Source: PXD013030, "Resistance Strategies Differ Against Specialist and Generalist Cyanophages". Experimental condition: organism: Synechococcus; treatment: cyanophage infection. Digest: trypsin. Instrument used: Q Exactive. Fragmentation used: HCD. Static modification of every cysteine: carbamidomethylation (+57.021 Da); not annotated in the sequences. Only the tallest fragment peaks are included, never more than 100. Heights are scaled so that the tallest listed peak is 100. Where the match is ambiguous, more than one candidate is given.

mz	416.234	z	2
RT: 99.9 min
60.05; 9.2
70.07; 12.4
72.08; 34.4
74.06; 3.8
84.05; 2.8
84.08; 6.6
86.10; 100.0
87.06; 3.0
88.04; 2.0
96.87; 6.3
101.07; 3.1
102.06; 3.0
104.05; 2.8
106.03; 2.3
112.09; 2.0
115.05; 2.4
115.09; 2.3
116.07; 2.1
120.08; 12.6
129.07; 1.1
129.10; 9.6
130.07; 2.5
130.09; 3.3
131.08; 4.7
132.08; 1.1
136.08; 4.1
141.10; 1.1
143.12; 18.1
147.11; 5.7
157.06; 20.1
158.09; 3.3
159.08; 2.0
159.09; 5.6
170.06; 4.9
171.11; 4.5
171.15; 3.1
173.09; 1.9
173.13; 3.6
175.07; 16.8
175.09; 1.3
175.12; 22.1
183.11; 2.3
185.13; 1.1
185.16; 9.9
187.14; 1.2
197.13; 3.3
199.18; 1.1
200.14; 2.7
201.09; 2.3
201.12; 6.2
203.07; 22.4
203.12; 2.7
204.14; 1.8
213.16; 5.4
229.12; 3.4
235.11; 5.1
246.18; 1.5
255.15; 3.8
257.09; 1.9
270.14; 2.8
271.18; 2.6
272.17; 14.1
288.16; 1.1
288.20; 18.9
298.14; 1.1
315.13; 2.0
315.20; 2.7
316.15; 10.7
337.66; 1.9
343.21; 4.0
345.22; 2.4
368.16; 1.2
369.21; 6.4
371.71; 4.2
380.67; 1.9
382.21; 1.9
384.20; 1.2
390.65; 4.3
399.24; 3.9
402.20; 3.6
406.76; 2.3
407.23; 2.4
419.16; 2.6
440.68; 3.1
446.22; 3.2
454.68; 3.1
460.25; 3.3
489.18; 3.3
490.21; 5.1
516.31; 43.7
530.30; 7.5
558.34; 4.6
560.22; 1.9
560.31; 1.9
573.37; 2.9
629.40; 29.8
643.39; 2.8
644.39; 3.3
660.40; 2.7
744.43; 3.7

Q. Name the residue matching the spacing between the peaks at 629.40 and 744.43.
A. The two peaks differ by 115.03; this matches aspartate (D), residue mass 115.03.

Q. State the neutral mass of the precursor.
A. Take the m/z, subtract 1.00728, multiply what remains by 2, and you get 830.453 Da.

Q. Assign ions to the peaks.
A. 175.12 -> y1, 288.20 -> y2, 516.31 -> y4, 629.40 -> y5, 315.20 -> y5++, 744.43 -> y6, 203.07 -> b2, 316.15 -> b3, 158.09 -> y1-NH3, 271.18 -> y2-NH3, 399.24 -> y3-H2O, 298.14 -> b3-H2O, 60.05 -> a1, 175.07 -> a2, 288.16 -> a3, 407.23 -> p-H2O++, 185.16 -> internal LV-CO, 201.12 -> internal DL-CO, 213.16 -> internal LV, 229.12 -> internal DL, 72.08 -> imm V, 84.05 -> imm E-H2O, 86.10 -> imm L/I, 88.04 -> imm D, 102.06 -> imm E, 112.09 -> imm R-NH3

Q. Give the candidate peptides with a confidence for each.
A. SDLVELR
Probability correct: 0.95

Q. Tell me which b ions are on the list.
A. b2 and b3.

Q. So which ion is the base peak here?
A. That's imm L/I at m/z 86.10, in other words the immonium ion of leucine or isoleucine.

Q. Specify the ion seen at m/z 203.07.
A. m/z 203.07 represents b2, namely the first 2 residues (SD), charge 1+.